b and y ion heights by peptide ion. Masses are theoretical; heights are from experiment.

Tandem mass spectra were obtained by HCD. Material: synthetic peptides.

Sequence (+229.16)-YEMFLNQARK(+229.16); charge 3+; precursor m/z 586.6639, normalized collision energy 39
<peaks>
{302.211, 10} [y3++]
{366.240, 16} [y4++]
{376.276, 100} [y1]
{393.234, 32} [b1]
{423.261, 8} [y5++]
{479.803, 11} [y6++]
{522.276, 69} [b2]
{553.338, 15} [y7++]
{603.414, 5} [y3]
{618.858, 35} [y8++]
{653.317, 94} [b3]
{683.379, 45} [y9++]
{691.858, 13} [b9++]
{845.515, 13} [y5]
{913.469, 27} [b5]
{958.600, 7} [y6]
{1027.512, 12} [b6]
{1105.668, 6} [y7]
{1236.708, 5} [y8]
</peaks>

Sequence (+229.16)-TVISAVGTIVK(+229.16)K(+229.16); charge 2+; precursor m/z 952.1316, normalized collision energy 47
<peaks>
{331.218, 100} [b1]
{376.276, 24} [y1]
{430.286, 75} [b2]
{543.370, 34} [b3]
{630.402, 39} [b4]
{701.440, 20} [b5]
{733.534, 17} [y2]
{800.508, 10} [b6]
{832.602, 8} [y3]
{857.529, 8} [b7]
{945.686, 4} [y4]
{958.577, 6} [b8]
{1046.734, 2} [y5]
{1071.661, 2} [b9]
{1103.755, 6} [y6]
{1202.824, 2} [y7]
{1273.861, 2} [y8]
{1360.893, 2} [y9]
</peaks>

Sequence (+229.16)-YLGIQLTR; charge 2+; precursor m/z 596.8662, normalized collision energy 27
<peaks>
{175.119, 100} [y1]
{393.234, 59} [b1]
{506.318, 27} [b2]
{563.339, 25} [b3]
{676.423, 42} [b4]
{687.415, 60} [y6]
{800.499, 55} [y7]
{804.482, 52} [b5]
{917.566, 34} [b6]
{1018.613, 39} [b7]
</peaks>

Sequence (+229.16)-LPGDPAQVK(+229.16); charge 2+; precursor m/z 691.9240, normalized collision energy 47
<peaks>
{343.254, 100} [b1]
{376.276, 89} [y1]
{386.250, 4} [y5++]
{440.307, 4} [b2]
{475.344, 47} [y2]
{497.328, 5} [b3]
{603.403, 26} [y3]
{612.355, 44} [b4]
{674.440, 16} [y4]
{709.408, 1} [b5]
{771.493, 47} [y5]
{780.445, 2} [b6]
{886.520, 2} [y6]
{908.504, 3} [b7]
{943.541, 2} [y7]
{1040.594, 7} [y8]
</peaks>